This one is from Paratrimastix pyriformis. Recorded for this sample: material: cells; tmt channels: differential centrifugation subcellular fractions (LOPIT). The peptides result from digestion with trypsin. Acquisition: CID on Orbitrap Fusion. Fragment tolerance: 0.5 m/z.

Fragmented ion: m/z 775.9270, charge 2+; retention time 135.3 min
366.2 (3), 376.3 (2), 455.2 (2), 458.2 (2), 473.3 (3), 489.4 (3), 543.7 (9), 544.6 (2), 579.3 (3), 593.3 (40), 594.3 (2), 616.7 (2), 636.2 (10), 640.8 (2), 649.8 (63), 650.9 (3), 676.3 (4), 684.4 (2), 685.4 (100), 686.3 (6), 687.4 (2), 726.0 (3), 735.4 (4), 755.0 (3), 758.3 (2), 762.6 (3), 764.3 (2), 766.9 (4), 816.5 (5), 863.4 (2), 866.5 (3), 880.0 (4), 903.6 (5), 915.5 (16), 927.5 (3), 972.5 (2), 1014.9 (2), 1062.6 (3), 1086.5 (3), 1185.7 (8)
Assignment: [TMT6plex]-TGTPVMVGGGVLAY
Probability correct: 99%
Chemical formula: C67[13C]4H116N15[15N]O20S
Backbone bonds with an ion: 7 of 13
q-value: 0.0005
Organism: Paratrimastix pyriformis
Observed mass: 1549.839 Da
Residues whose order the peaks leave open: T1-T3, P4-V5, L12-Y14
Fragment annotation:
366.2,y3
579.3,y6
636.2,y7
735.4,y8
866.5,y9
1062.6,y11
489.4,b3
685.4,b5
816.5,b6
915.5,b7
972.5,b8
1086.5,b10
1185.7,b11
766.9,precursor-H2O 2+
686.3,b5 M+1